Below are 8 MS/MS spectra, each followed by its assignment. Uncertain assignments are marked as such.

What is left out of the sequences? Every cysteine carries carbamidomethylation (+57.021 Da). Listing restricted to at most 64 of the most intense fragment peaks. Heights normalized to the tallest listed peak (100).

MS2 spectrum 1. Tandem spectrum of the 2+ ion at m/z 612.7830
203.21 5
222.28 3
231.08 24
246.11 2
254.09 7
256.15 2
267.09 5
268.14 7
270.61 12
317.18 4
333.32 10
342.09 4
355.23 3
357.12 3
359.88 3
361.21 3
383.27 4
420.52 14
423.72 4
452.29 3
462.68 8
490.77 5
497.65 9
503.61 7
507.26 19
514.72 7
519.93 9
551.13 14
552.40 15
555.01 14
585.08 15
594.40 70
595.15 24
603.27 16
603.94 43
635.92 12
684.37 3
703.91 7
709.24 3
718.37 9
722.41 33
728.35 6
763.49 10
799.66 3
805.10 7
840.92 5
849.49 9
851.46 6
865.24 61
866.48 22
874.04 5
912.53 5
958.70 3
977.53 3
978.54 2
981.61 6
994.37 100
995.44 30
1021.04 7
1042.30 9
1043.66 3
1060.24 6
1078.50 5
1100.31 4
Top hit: SE(me)EE(me)QSSSSVK
Certainty: 75%
Alternatives: SE(me)E(me)EQSSSSVK, probability 10%
Too few site-determining ions to place the modification firmly.
Fragment annotation, taking the likeliest candidate:
y9: 994.37
y6: 594.40
y8: 865.24
prec-H2O 2+: 603.94
y7: 722.41
y9 isotope: 995.44
b2: 231.08
y5: 507.26
y4: 420.52
y3: 333.32
b6: 718.37
y9 2+: 497.65
a2: 203.21
b10: 1078.50
b3-H2O: 342.09
y9-NH3: 977.53
y2: 246.11

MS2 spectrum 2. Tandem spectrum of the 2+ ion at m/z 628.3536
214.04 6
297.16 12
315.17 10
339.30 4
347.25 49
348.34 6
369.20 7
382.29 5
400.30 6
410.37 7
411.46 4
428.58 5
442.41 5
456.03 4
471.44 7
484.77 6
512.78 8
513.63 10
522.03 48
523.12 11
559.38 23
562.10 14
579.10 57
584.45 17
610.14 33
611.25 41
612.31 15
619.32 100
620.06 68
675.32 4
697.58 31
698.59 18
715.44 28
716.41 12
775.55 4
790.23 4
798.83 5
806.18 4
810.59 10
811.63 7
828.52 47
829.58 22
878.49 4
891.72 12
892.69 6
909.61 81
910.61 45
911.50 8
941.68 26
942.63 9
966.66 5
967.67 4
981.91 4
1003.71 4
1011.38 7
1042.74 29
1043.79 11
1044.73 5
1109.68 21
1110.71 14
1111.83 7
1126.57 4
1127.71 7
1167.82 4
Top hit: VNTLIRPDGE(me)K
Certainty: 90%
Alternatives: none found
Fragment annotation:
prec-H2O 2+: 619.32
b8: 909.61
y10 2+: 579.10
y3: 347.25
y9 2+: 522.03
y7: 828.52
b8 isotope: 910.61
b6: 697.58
y9: 1042.74
y6: 715.44
y8: 941.68
y5: 559.38
y7 isotope: 829.58
b10: 1109.68
b6 isotope: 698.59
b10 isotope: 1110.71
y6 isotope: 716.41
b3-H2O: 297.16
b8-H2O: 891.72
y9 isotope: 1043.79
y7-H2O: 810.59
b3: 315.17
y8 isotope: 942.63
y8 2+: 471.44
y7-H2O isotope: 811.63
b4-H2O: 410.37
a4: 400.30
b9: 966.66
b9 isotope: 967.67

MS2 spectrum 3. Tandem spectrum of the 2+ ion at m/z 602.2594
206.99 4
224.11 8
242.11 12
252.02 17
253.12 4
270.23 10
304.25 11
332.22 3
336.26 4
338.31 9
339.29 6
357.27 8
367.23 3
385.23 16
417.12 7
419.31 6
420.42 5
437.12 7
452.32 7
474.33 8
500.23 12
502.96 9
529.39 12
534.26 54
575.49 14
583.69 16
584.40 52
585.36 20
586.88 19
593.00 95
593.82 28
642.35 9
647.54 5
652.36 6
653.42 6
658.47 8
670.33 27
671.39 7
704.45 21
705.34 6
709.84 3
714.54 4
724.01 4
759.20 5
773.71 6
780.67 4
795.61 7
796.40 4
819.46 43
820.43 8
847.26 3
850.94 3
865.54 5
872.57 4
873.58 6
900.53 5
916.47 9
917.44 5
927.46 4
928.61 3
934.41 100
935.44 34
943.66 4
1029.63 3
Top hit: (ac)-NLDDGIDDER
Certainty: 80%
Alternatives: none found
Fragment annotation:
y8: 934.41
prec-H2O 2+: 593.00
y4: 534.26
y7: 819.46
y8 isotope: 935.44
b6: 670.33
y6: 704.45
b3: 385.23
b4: 500.23
a2: 242.11
y2: 304.25
b2: 270.23
y8-H2O: 916.47
a6: 642.35
y7 isotope: 820.43
a3: 357.27
b6 isotope: 671.39
b6-NH3: 653.42
y3: 419.31
b6-H2O: 652.36
y6 isotope: 705.34
b8: 900.53
b3-H2O: 367.23

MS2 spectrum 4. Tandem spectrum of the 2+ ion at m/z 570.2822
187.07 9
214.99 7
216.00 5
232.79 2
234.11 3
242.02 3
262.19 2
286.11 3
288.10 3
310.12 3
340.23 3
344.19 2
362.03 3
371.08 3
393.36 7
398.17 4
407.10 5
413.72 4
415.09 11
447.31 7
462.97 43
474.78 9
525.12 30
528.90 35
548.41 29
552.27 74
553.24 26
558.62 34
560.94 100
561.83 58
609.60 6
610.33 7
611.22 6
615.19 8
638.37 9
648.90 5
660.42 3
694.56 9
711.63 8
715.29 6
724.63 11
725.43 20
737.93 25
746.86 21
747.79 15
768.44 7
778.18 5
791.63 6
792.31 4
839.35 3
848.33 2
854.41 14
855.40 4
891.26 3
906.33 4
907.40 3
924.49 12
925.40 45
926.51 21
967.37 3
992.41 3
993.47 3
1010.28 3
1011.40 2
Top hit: AE(me)AESLYQSK
Certainty: 90%
Alternatives: none found
Fragment annotation:
prec-H2O 2+: 560.94
y8: 925.40
y8 2+: 462.97
y4: 525.12
y8 isotope: 926.51
y6: 725.43
y7: 854.41
b4: 415.09
y5: 638.37
a2: 187.07
b6: 615.19
b2: 214.99
b7: 778.18
b8: 906.33
y7 isotope: 855.40
y2: 234.11
y3: 362.03
b9: 993.47
b3: 286.11
y3-H2O: 344.19

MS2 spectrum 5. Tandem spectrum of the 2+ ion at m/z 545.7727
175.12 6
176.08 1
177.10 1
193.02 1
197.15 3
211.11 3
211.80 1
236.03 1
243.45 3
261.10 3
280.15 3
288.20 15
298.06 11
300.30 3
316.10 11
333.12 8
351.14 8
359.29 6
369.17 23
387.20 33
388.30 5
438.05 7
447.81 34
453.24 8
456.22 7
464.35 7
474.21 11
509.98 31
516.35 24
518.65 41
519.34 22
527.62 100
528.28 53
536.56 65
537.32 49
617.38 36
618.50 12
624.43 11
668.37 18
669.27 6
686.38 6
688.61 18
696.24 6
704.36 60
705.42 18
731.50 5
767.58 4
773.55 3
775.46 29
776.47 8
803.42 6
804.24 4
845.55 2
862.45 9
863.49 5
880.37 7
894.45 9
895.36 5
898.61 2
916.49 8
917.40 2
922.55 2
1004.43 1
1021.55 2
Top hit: (ac)-EGSASTEVLR
Certainty: 55%
Alternatives: none found
Fragment annotation:
prec-H2O 2+: 536.56
y6: 704.36
y5: 617.38
b4 or y3: 387.20
y7: 775.46
y4: 516.35
b4-H2O: 369.17
y6 isotope: 705.42
y2: 288.20
y5 isotope: 618.50
b5: 474.21
b3: 316.10
b3-H2O: 298.06
y8: 862.45
b9: 916.49
y7 isotope: 776.47
b5-H2O: 456.22
a4: 359.29
b8: 803.42
y1: 175.12
y8 isotope: 863.49
b2-H2O: 211.11
b9 isotope: 917.40

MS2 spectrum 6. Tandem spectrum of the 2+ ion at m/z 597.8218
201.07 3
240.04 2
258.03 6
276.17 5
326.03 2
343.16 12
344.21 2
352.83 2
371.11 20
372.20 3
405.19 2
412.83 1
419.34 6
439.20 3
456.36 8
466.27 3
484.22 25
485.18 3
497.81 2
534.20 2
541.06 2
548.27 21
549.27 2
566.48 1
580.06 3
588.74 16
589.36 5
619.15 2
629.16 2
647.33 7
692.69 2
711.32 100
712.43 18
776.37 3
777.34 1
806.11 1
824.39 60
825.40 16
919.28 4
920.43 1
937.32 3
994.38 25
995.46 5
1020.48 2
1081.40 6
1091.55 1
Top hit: ISGLIYEE(me)TR
Certainty: 80%
Alternatives: ISGLIYE(me)ETR, probability 10%
Too few site-determining ions to place the modification firmly.
Fragment annotation, taking the likeliest candidate:
y5: 711.32
y6: 824.39
y8: 994.38
b5: 484.22
y4: 548.27
b4: 371.11
y5 isotope: 712.43
y6 isotope: 825.40
prec-H2O 2+: 588.74
a4: 343.16
a5: 456.36
b6: 647.33
y3: 419.34
y9: 1081.40
y2: 276.17
y8 isotope: 995.46
b5-H2O: 466.27
b5 isotope: 485.18
y7: 937.32
b4 isotope: 372.20
b2: 201.07
b7: 776.37
b3-H2O: 240.04
b6-H2O: 629.16
y8 2+: 497.81
y4 isotope: 549.27
b9: 1020.48
b7 isotope: 777.34

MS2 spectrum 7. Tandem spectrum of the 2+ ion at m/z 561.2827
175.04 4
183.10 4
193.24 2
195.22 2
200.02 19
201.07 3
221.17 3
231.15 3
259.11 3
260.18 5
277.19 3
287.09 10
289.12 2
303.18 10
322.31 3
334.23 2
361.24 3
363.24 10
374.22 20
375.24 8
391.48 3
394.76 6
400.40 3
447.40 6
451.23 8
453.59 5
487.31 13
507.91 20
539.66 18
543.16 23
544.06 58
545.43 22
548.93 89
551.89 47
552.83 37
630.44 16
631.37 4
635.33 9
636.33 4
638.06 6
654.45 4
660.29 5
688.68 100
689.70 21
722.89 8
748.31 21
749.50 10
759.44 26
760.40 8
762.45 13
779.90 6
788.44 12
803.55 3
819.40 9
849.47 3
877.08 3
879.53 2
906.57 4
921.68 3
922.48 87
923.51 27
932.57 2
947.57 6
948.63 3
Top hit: AQYEE(me)IAQR
Certainty: 85%
Alternatives: none found
Fragment annotation:
y7: 922.48
prec-H2O 2+: 551.89
y7 isotope: 923.51
y6: 759.44
b6: 748.31
y3: 374.22
b2: 200.02
y5: 630.44
y4: 487.31
b6 isotope: 749.50
y2: 303.18
b3: 363.24
b5: 635.33
b7: 819.40
y6 isotope: 760.40
b8: 947.57
y5 isotope: 631.37
y1: 175.04
b2-NH3: 183.10
b5 isotope: 636.33
b8 isotope: 948.63

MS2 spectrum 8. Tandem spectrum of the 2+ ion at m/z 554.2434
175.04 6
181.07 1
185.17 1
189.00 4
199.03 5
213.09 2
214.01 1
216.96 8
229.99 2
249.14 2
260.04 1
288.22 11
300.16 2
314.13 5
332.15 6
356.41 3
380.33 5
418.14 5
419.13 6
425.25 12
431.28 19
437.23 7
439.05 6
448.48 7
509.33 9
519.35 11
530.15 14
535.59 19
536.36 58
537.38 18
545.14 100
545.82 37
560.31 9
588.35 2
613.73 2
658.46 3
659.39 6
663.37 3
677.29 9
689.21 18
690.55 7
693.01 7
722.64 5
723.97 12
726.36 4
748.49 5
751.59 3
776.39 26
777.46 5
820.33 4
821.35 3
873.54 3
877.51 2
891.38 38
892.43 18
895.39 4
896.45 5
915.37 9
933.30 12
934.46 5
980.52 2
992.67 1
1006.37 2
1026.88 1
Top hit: DTDSEEE(me)IR
Certainty: 90%
Alternatives: none found
Fragment annotation:
prec-H2O 2+: 545.14
y7: 891.38
y6: 776.39
y3: 431.28
y7 isotope: 892.43
y5: 689.21
b5-H2O: 530.15
b8: 933.30
y2: 288.22
y4: 560.31
b6: 677.29
b8-H2O: 915.37
b2: 216.96
b4: 419.13
b3: 332.15
y1: 175.04
b3-H2O: 314.13
b2-H2O: 199.03
b8 isotope: 934.46
y6 isotope: 777.46
a2: 189.00
b7: 820.33
y7-H2O: 873.54

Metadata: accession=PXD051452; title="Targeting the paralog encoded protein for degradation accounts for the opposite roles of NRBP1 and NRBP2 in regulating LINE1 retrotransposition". The sample originates from Homo sapiens. Peptides were generated by digestion with trypsin. Fragment tolerance: 0.5 m/z.